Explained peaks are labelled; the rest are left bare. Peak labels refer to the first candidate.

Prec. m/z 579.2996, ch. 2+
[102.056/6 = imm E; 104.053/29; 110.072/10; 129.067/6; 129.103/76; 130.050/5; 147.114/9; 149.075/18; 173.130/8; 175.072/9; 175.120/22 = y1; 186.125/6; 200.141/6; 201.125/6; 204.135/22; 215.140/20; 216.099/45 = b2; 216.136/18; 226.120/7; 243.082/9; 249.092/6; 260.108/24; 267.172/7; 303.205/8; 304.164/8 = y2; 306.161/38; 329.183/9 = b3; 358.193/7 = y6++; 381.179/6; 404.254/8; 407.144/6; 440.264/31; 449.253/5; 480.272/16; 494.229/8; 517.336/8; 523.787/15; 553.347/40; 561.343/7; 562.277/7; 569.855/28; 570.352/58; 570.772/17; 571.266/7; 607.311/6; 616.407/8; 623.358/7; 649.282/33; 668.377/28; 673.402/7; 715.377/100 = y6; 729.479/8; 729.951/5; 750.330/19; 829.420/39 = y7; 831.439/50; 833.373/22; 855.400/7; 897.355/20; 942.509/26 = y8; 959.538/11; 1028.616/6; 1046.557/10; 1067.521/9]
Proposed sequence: TNLNPNSLER [secure]
Formula: C47H80N16O18 | Calculated monoisotopic mass: 1156.5836 Da | Share of listed intensity explained: 23% | Bonds covered: 5 of 9 | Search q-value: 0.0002 | Neutral mass: 1156.585 Da
Another precursor seems to contribute: QGNKLVLTVGK (2+, m/z 578.86): y1 at 147.11, y2 at 204.14, y3 at 303.21, y4 at 404.25, y5 at 517.34, y6 at 616.41

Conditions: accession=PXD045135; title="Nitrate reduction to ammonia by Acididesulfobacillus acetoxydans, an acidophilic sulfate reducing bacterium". The sample comes from Acididesulfobacillus acetoxydans. Digest: trypsin. Tandem mass spectra were obtained on Orbitrap Exploris 480 by means of HCD fragmentation.